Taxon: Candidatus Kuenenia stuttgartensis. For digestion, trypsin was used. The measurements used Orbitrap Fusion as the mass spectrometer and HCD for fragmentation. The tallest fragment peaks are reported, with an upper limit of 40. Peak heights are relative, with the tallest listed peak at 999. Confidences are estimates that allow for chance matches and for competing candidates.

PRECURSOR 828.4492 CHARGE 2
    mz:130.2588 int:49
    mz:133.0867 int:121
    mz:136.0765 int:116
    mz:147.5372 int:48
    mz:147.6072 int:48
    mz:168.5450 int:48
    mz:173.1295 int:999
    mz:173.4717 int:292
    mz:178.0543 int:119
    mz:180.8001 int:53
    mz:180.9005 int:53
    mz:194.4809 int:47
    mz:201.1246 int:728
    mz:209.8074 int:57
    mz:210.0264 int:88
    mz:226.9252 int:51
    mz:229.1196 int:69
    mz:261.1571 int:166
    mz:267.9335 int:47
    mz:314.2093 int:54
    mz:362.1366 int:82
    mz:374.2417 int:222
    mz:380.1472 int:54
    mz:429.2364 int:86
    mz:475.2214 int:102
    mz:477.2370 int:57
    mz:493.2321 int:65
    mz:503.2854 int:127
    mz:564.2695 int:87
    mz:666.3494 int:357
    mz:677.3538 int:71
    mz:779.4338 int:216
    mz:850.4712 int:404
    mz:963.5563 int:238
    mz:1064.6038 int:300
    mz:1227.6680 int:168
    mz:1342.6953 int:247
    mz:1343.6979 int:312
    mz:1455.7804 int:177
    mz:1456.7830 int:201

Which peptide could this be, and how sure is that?
TVIDYTLAIYELGGK
Reliability: 99%

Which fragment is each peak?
[(136.0765, "Y immonium"), (173.1295, "a2"), (201.1246, "b2"), (229.1196, "int. ID"), (261.1571, "y3"), (314.2093, "b3"), (362.1366, "int. DYT-H2O"), (374.2417, "y4"), (380.1472, "int. DYT"), (429.2364, "b4"), (477.2370, "int. AIYE"), (493.2321, "int. IDYT"), (503.2854, "y5"), (666.3494, "y6"), (779.4338, "y7"), (850.4712, "y8"), (963.5563, "y9"), (1064.6038, "y10"), (1227.6680, "y11"), (1342.6953, "y12"), (1343.6979, "y12 13C"), (1455.7804, "y13"), (1456.7830, "y13 13C")]

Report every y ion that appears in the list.
y3, y4, y5, y6, y7, y8, y9, y10, y11, y12 and y13.